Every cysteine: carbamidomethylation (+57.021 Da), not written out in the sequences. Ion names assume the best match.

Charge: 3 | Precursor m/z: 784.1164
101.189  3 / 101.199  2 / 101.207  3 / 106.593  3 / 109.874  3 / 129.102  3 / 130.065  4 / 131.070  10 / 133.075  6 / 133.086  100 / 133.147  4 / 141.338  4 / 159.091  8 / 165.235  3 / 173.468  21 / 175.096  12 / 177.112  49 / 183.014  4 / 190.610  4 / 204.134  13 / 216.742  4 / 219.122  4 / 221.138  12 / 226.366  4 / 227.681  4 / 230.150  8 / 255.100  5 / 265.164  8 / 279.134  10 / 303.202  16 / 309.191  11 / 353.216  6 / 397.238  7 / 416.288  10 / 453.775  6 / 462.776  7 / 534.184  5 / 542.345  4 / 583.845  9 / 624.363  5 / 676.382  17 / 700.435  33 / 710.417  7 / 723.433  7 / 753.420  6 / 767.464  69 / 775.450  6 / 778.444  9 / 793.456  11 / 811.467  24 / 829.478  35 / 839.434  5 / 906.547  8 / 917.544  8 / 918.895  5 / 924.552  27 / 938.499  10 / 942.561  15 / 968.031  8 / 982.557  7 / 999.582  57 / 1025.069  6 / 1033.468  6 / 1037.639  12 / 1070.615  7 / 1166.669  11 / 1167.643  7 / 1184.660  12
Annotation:
y10: 999.582
y8: 829.478
y7: 700.435
b9: 924.552
b8: 811.467
b13^2+: 676.382
y3: 303.202
y9: 942.561
y2: 204.134
b10: 1037.639
y12: 1184.660
b8-H2O: 793.456
b11: 1166.669
y4: 416.288
p-NH3^3+: 778.444
b11^2+: 583.845
b19^2+: 968.031
b9-H2O: 906.547
TK internal: 230.150
y11: 1070.615
y10-NH3: 982.557
y12-NH3: 1167.643
b9^2+: 462.776
b7: 710.417
b9-H2O^2+: 453.775
y1-H2O: 129.102
Putative peptide: AITKPAQTILENAGLEGNLIVGK [0.99]
Modified residues: none
Calculated monoisotopic mass: 2349.3268 Da
Mass error: +0.3 ppm
Cleavages seen: 13 of 22
Protein match: Hsp60-like protein (mcp60, B6JVZ9)
Protein's organism: Schizosaccharomyces japonicus
Residues whose order the peaks leave open: A1-Q7, G17-L19, G22-K23

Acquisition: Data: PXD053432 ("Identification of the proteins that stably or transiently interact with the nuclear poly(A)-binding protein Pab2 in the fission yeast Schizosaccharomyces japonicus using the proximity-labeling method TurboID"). Taxon: Schizosaccharomyces japonicus. Protein digestion was performed with trypsin. The mass spectrometer used was Orbitrap Fusion, with HCD as the fragmentation method.